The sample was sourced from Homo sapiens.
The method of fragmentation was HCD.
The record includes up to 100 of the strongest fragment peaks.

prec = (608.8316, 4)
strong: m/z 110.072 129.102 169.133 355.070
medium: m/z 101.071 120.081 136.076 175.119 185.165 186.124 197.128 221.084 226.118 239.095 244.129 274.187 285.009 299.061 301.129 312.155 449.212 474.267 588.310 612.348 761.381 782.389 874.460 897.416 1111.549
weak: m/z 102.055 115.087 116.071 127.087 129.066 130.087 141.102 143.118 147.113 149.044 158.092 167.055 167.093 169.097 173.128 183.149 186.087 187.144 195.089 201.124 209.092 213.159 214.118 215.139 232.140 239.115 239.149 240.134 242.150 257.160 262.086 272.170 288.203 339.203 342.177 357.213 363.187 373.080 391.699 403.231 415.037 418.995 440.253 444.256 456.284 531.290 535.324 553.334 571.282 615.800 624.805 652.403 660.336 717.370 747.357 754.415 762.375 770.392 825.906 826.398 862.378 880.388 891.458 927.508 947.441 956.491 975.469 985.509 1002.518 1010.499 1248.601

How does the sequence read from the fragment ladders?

The precursor, m/z 608.8316 with charge state 4+, has neutral mass 2431.297 Da.

Series: y; read from: C-terminus; start: water plus a proton (19.018):
y1 175.119: +156.101 = R
y2 274.187: +99.068 = V
y3 403.231: +129.044 = E
y4 474.267: +71.036 = A
y5 588.310: +114.043 = N
y7 782.389: +194.079 = perhaps G + H (order unknown)
y8 897.416: +115.027 = perhaps D
y9 1010.499: +113.083 = L/I
y10 1111.549: +101.050 = T
y11 1248.601: +137.052 = H
Delta (MH+ - last y): 1183.70 = a gap (residues unknown)

b series read N-terminus first; origin at a proton (1.007):
b2 197.128: +196.121 = perhaps P + V (order unknown)
b3 312.155: +115.027 = D
b4 440.253: +128.098 = K
b5 553.334: +113.081 = L/I
b6 652.403: +99.069 = V

Given the precursor mass, the b ion at 652.403 and the y ion at 1248.601 break bonds that are 532.31 apart: a gap (residues unknown)

From these steps alone: [gap 196.121]DKLV[gap 532.31]HTL[gap 115.027][gap 194.079]NAEVR. Any L could be I.

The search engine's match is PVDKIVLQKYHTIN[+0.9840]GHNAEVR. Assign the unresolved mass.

PV weighs 196.121, for the gap of 196.121.
LQKY weighs 532.301, for the gap of 532.31.
N[+0.9840] weighs 115.027, for the gap of 115.027.
GH weighs 194.080, for the gap of 194.079.
Its calculated mass is 2431.297 Da, and the precursor gives 2431.297.

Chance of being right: 0.99
Fragment ions: 175.119 y1, 274.187 y2, 403.231 y3, 474.267 y4, 588.310 y5, 363.187 y6(2+), 782.389 y7, 391.699 y7(2+), 897.416 y8, 449.212 y8(2+), 1010.499 y9, 1111.549 y10, 1248.601 y11, 624.805 y11(2+), 770.392 y13(2+), 197.128 b2, 312.155 b3, 440.253 b4, 553.334 b5, 652.403 b6, 158.092 y1-NH3, 257.160 y2-NH3, 571.282 y5-NH3, 880.388 y8-NH3, 615.800 y11-H2O(2+), 761.381 y13-H2O(2+), 825.906 y14-NH3(2+), 535.324 b5-H2O, 169.133 a2, 357.213 DKI internal, 456.284 VDKI internal, 101.071 imm(Q), 102.055 imm(E), 110.072 imm(H), 136.076 imm(Y)